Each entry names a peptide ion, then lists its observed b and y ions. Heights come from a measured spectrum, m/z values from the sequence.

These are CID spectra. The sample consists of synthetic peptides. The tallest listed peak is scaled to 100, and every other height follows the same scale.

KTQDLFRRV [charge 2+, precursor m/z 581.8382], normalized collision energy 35
#1 230.150/4 [b2]
#2 237.121/4 [b4(2+)]
#3 274.187/5 [y2]
#4 289.182/1 [y4(2+)]
#5 345.724/16 [y5(2+)]
#6 358.208/4 [b3]
#7 367.198/1 [b6(2+)]
#8 403.238/4 [y6(2+)]
#9 430.288/2 [y3]
#10 445.248/2 [b7(2+)]
#11 467.267/17 [y7(2+)]
#12 473.235/59 [b4]
#13 517.791/29 [y8(2+)]
#14 523.299/100 [b8(2+)]
#15 586.320/1 [b5]
#16 690.441/65 [y5]
#17 733.388/2 [b6]
#18 805.468/3 [y6]
#19 889.489/10 [b7]
#20 933.526/2 [y7]
#21 1034.574/1 [y8]
#22 1045.590/1 [b8]

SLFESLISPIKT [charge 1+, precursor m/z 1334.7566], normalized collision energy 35
#1 458.297/41 [y4]
#2 477.234/9 [b4]
#3 545.329/100 [y5]
#4 564.266/11 [b5]
#5 658.413/35 [y6]
#6 677.350/34 [b6]
#7 771.497/12 [y7]
#8 790.435/21 [b7]
#9 858.529/52 [y8]
#10 877.467/29 [b8]
#11 974.519/12 [b9]
#12 987.572/10 [y9]
#13 1087.603/16 [b10]
#14 1134.641/20 [y10]
#15 1215.698/8 [b11]
#16 1247.725/2 [y11]

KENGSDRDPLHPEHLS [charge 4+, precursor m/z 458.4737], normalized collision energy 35
#1 215.108/1 [b4(2+)]
#2 219.134/13 [y2]
#3 240.454/3 [y6(3+)]
#4 243.121/1 [y4(2+)]
#5 258.145/1 [b2]
#6 263.128/1 [b7(3+)]
#7 278.149/1 [y7(3+)]
#8 291.648/33 [y5(2+)]
#9 310.500/2 [y8(3+)]
#10 348.842/3 [y9(3+)]
#11 356.193/9 [y3]
#12 360.177/14 [y6(2+)]
#13 371.516/3 [b10(3+)]
#14 372.188/1 [b3]
#15 394.188/2 [b7(2+)]
#16 400.876/10 [y10(3+)]
#17 417.202/48 [b11(3+)]
#18 429.209/4 [b4]
#19 439.218/8 [y11(3+)]
#20 451.702/35 [b8(2+)]
#21 465.246/26 [y8(2+)]
#22 468.229/4 [y12(3+)]
#23 485.235/4 [y4]
#24 487.236/7 [y13(3+)]
#25 492.567/8 [b13(3+)]
#26 500.228/6 [b9(2+)]
#27 516.241/2 [b5]
#28 525.250/22 [y14(3+)]
#29 538.254/91 [b14(3+)]
#30 556.770/52 [b10(2+)]
#31 568.264/100 [y15(3+)]
#32 575.948/59 [b15(3+)]
#33 582.288/78 [y5]
#34 625.300/56 [b11(2+)]
#35 631.268/9 [b6]
#36 658.323/1 [y11(2+)]
#37 719.347/4 [y6]
#38 730.350/10 [y13(2+)]
#39 738.347/16 [b13(2+)]
#40 787.369/1 [b7]
#41 787.371/1 [y14(2+)]
#42 806.877/9 [b14(2+)]
#43 832.431/1 [y7]
#44 863.419/1 [b15(2+)]
#45 902.396/2 [b8]
#46 929.484/1 [y8]
#47 999.449/1 [b9]
#48 1112.533/1 [b10]
#49 1249.592/1 [b11]

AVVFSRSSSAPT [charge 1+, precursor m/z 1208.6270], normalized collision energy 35
#1 375.187/1 [y4]
#2 417.250/3 [b4]
#3 462.219/2 [y5]
#4 504.282/4 [b5]
#5 549.251/1 [y6]
#6 660.383/55 [b6]
#7 705.353/12 [y7]
#8 747.415/17 [b7]
#9 792.385/13 [y8]
#10 834.447/13 [b8]
#11 921.479/43 [b9]
#12 939.453/35 [y9]
#13 992.516/100 [b10]
#14 1038.521/10 [y10]
#15 1089.569/55 [b11]
#16 1137.590/4 [y11]

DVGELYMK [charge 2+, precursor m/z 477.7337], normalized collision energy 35
#1 147.113/1 [y1]
#2 215.103/25 [b2]
#3 272.124/1 [b3]
#4 278.153/2 [y2]
#5 342.175/1 [y5(2+)]
#6 370.686/1 [y6(2+)]
#7 401.167/3 [b4]
#8 420.220/2 [y7(2+)]
#9 441.217/4 [y3]
#10 514.251/2 [b5]
#11 554.301/6 [y4]
#12 677.314/1 [b6]
#13 683.343/2 [y5]
#14 740.365/100 [y6]
#15 808.355/4 [b7]
#16 839.433/1 [y7]

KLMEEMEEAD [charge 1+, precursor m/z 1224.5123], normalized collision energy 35
#1 373.227/1 [b3]
#2 463.167/1 [y4]
#3 502.269/3 [b4]
#4 594.208/1 [y5]
#5 631.312/8 [b5]
#6 723.250/1 [y6]
#7 762.352/12 [b6]
#8 852.293/1 [y7]
#9 891.395/31 [b7]
#10 983.333/2 [y8]
#11 1020.438/63 [b8]
#12 1091.475/100 [b9]
#13 1096.417/1 [y9]

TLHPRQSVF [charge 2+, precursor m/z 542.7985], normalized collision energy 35
#1 166.086/2 [y1]
#2 215.139/2 [b2]
#3 225.129/1 [b4(2+)]
#4 265.155/1 [y2]
#5 303.180/1 [b5(2+)]
#6 318.677/1 [y5(2+)]
#7 352.187/27 [y3]
#8 352.198/27 [b3]
#9 367.203/2 [y6(2+)]
#10 367.209/2 [b6(2+)]
#11 410.725/6 [b7(2+)]
#12 435.733/100 [y7(2+)]
#13 449.251/1 [b4]
#14 460.259/32 [b8(2+)]
#15 480.245/1 [y4]
#16 492.275/2 [y8(2+)]
#17 605.352/1 [b5]
#18 636.346/2 [y5]
#19 733.399/69 [y6]
#20 733.410/69 [b6]
#21 820.442/1 [b7]
#22 870.458/12 [y7]
#23 919.511/2 [b8]
#24 983.542/1 [y8]

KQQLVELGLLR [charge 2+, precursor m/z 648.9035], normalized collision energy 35
#1 257.161/13 [b2]
#2 288.203/7 [y2]
#3 299.190/1 [b5(2+)]
#4 363.711/1 [b6(2+)]
#5 385.219/4 [b3]
#6 401.287/7 [y3]
#7 420.253/1 [b7(2+)]
#8 456.797/1 [y8(2+)]
#9 458.309/41 [y4]
#10 498.303/8 [b4]
#11 571.393/52 [y5]
#12 584.856/25 [y10(2+)]
#13 597.372/17 [b5]
#14 700.435/90 [y6]
#15 726.414/14 [b6]
#16 799.504/73 [y7]
#17 839.499/10 [b7]
#18 896.520/3 [b8]
#19 912.588/63 [y8]
#20 1009.604/6 [b9]
#21 1040.646/100 [y9]
#22 1122.688/12 [b10]
#23 1168.705/51 [y10]

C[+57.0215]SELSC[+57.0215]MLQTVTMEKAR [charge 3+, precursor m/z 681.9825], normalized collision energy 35
#1 246.156/1 [y2]
#2 248.070/6 [b2]
#3 252.150/1 [y4(2+)]
#4 368.195/3 [y6(2+)]
#5 374.251/3 [y3]
#6 377.113/14 [b3]
#7 417.729/2 [y7(2+)]
#8 468.253/9 [y8(2+)]
#9 490.197/8 [b4]
#10 503.294/4 [y4]
#11 532.282/4 [y9(2+)]
#12 577.229/6 [b5]
#13 588.824/12 [y10(2+)]
#14 634.334/8 [y5]
#15 654.344/41 [y11(2+)]
#16 734.359/31 [y12(2+)]
#17 735.382/16 [y6]
#18 737.259/5 [b6]
#19 777.875/100 [y13(2+)]
#20 834.417/65 [y14(2+)]
#21 834.450/65 [y7]
#22 868.300/7 [b7]
#23 898.939/75 [y15(2+)]
#24 899.896/21 [b15(2+)]
#25 935.414/7 [b16(2+)]
#26 935.498/7 [y8]
#27 981.384/4 [b8]
#28 1063.556/3 [y9]
#29 1109.442/1 [b9]
#30 1176.641/2 [y10]
#31 1210.490/1 [b10]
#32 1307.681/1 [y11]
#33 1309.558/1 [b11]

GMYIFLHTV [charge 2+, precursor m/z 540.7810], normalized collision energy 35
#1 189.069/5 [b2]
#2 219.134/11 [y2]
#3 235.142/1 [y4(2+)]
#4 352.133/30 [b3]
#5 356.193/28 [y3]
#6 365.218/1 [y6(2+)]
#7 431.718/4 [b7(2+)]
#8 446.750/100 [y7(2+)]
#9 465.217/60 [b4]
#10 469.277/43 [y4]
#11 482.241/51 [b8(2+)]
#12 512.270/57 [y8(2+)]
#13 612.285/20 [b5]
#14 616.345/71 [y5]
#15 725.369/25 [b6]
#16 729.429/35 [y6]
#17 862.428/21 [b7]
#18 892.493/33 [y7]
#19 963.476/10 [b8]